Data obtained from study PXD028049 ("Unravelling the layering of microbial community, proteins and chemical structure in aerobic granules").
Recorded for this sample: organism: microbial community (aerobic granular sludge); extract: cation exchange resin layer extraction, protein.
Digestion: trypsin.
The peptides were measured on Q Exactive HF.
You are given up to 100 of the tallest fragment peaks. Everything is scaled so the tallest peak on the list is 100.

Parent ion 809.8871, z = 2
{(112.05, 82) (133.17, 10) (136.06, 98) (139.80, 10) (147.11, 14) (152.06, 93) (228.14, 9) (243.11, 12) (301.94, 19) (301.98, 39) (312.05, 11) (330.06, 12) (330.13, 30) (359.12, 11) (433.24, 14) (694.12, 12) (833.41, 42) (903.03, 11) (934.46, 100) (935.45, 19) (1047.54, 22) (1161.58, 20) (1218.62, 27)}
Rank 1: VDDAGNLTTNNAGSAAK
Certainty: 99%
Modified residues: none | Monoisotopic mass: 1617.7594 Da | Precursor mass error: +0.1 ppm | Intensity explained: 39% | Stretches of unproven order: V1-D3, T9-A12, G13-A16
Annotation: 147.11 y1+, 243.11 internal-AGN, 330.13 b3+, 433.24 y5+, 833.41 y9+, 934.46 y10+, 1047.54 y11+, 1161.58 y12+, 1218.62 y13+